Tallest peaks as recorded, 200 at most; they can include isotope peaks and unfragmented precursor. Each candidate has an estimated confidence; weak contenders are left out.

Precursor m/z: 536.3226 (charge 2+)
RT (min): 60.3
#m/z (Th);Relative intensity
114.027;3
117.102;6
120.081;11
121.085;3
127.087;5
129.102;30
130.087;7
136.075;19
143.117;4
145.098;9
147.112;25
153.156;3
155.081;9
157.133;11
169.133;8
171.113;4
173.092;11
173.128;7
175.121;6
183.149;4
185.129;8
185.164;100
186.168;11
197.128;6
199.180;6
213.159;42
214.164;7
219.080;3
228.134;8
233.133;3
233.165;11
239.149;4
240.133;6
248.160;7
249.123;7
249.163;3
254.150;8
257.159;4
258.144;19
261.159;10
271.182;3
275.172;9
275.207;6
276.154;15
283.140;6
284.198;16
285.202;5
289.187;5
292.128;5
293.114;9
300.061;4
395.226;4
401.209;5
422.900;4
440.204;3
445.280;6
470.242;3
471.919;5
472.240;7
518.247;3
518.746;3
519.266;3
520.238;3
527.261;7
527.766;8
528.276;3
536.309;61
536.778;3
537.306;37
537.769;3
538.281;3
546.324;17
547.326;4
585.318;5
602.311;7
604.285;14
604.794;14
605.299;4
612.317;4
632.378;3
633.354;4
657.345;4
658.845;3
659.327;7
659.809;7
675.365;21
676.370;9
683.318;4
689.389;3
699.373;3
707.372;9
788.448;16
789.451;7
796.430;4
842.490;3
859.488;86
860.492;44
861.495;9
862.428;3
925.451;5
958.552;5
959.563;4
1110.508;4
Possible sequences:
#1 LVALETGIQK	99%
Modifications: none
Elemental formula: C48H86N12O15
Monoisotopic mass: 1070.6336 Da
Precursor error: -2.7 ppm
Intensity explained: 51%
Precursor neutral mass: 1070.631 Da
Residues the ladder does not order: G7-I8
Annotated peaks:
- 129.102: y1-18
- 130.087: y1-17
- 143.117: int. VA-28
- 147.112: y1
- 157.133: int. AL-28
- 171.113: int. VA
- 185.129: int. AL
- 185.164: a2
- 186.168: a2 isotope
- 213.159: b2
- 214.164: b2 isotope
- 257.159: y2-18
- 258.144: y2-17
- 275.172: y2
- 284.198: b3
- 285.202: b3 isotope
- 445.280: y4
- 546.324: y5
- 547.326: y5 isotope
- 675.365: y6
- 676.370: y6 isotope
- 788.448: y7
- 789.451: y7 isotope
- 859.488: y8
- 860.492: y8 isotope
- 861.495: y8 2nd isotope
- 958.552: y9
- 959.563: y9 isotope

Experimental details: The biological source of the sample is Cricetulus griseus. Sample conditions: strain: CHO-K1 (monoclonal antibody producing); material: cells; medium: SFM-II; treatment: 37 °C (no shift). Cleaved with trypsin. Acquisition details: instrument Orbitrap Eclipse, fragmentation HCD.